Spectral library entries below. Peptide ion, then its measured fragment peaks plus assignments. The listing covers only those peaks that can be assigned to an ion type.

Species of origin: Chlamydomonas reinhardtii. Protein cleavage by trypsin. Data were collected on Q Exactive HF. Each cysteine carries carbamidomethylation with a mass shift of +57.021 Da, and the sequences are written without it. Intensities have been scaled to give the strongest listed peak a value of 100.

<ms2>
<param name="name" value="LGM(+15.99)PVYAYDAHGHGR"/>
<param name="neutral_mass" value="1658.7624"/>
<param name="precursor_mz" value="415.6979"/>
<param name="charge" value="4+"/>
<masses>912.41 634.32 613.34 573.76 563.28 514.27 492.23 456.71 450.27 426.22 409.20 401.19 375.17 369.20 350.13 318.15 317.66 282.14 254.15 232.14 175.12 171.11 158.09 143.12 136.08 112.09 110.07</masses>
<heights>43 67 8 13 67 24 33 41 14 100 7 5 30 16 12 25 15 24 3 6 32 17 3 27 48 2 8</heights>
<ion>"y8" "y6" "b6-CH4SO" "y10 2+" "y5" "b5" "y9 2+" "y8 2+" "b5-CH4SO" "y4" "y4-NH3" "int(GM(+15.99)PV)" "y7 2+" "y3" "int(AYD)" "b3" "y6 2+" "y5 2+" "b3-CH4SO" "y2" "y1" "b2" "y1-NH3" "a2" "imm Y" "imm R-NH3" "imm H"</ion>
</ms2>
Probability correct: 99%